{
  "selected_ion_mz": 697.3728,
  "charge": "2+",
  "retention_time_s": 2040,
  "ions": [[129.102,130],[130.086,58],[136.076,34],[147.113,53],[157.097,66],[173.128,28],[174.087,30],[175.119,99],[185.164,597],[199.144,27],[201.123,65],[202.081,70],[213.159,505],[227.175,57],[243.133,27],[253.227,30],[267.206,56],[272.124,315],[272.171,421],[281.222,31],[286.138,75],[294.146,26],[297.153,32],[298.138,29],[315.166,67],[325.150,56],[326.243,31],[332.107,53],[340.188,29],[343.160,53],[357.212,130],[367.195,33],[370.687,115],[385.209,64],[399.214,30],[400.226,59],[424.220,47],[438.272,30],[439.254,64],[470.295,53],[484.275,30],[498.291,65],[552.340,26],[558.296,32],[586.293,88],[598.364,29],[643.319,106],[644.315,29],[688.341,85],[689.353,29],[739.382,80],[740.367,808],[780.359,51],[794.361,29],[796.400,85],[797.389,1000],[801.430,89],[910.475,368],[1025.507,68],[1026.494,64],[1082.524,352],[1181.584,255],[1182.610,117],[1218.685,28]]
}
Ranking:
#1 LVVGDLGPGGQ[+0.9840]QPR (0.80)
#2 LVVGDLGPGGQQ[+0.9840]PR (0.15)
Same sequence; the site is what is uncertain.
Protein match: BBSome complex member BBS1 (BBS1, Q8NFJ9)
Residues: 54-67
Species: Homo sapiens
Ion assignments (best match): y8 (797.389) | y7 (740.367) | a2 (185.164) | b2 (213.159) | y2 (272.171) | y9 (910.475) | y11 (1082.524) | internal-VGD (272.124) | y12 (1181.584) | internal-VG-CO (129.102) | y7^2 (370.687) | y6 (643.319) | y1 (175.119) | y5 (586.293) | internal-GDL (286.138) | y10 (1025.507) | internal-VG (157.097) | internal-VGDL (385.209) | y3 (400.226) | internal-GDLG (343.160) | y8-NH3 (780.359) | b5 (484.275) | internal-VV (199.144)

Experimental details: Source organism: Homo sapiens. The protease used was trypsin. Fragmentation | HCD.